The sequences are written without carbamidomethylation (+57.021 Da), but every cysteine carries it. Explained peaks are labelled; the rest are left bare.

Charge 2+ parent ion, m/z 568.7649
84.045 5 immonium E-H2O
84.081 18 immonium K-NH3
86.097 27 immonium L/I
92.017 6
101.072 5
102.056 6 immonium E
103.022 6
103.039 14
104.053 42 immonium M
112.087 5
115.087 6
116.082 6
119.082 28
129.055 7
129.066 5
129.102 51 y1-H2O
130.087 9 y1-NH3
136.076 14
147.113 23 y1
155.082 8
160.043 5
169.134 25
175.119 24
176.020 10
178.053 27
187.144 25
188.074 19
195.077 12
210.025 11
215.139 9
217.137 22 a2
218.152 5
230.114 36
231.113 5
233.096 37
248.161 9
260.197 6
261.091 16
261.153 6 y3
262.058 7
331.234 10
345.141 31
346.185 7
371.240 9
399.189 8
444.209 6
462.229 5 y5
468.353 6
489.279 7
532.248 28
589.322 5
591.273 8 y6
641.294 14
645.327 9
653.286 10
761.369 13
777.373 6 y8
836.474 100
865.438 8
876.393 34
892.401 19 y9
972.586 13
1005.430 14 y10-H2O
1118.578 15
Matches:
* LMDSVESNGGK	99%
PTMs: none | Precursor mass error: -2.4 ppm | Explained intensity: 26% | Protein: Protein DOM34 (DOM34, P33309) | Protein positions: 338-348 | Taxon: Saccharomyces cerevisiae | Measured neutral mass: 1135.515 Da | Residues whose order the peaks leave open: L1-M2, S4-V5, S7-N8

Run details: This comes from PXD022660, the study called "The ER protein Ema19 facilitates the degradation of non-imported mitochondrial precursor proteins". Species in the dataset: Chlamydomonas reinhardtii and Saccharomyces cerevisiae. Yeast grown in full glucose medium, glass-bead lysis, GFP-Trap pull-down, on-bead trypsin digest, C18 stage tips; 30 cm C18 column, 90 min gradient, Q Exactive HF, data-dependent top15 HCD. Sample conditions: material: cell lysate; medium: full medium with 2% glucose; extract: GFP-Trap co-immunoprecipitation, on-bead tryptic digest. Digestion enzyme: trypsin. Acquisition instrument: Q Exactive HF. These are deconvoluted peaks, so an ion of higher charge, the precursor included, can appear at its 1+ m/z.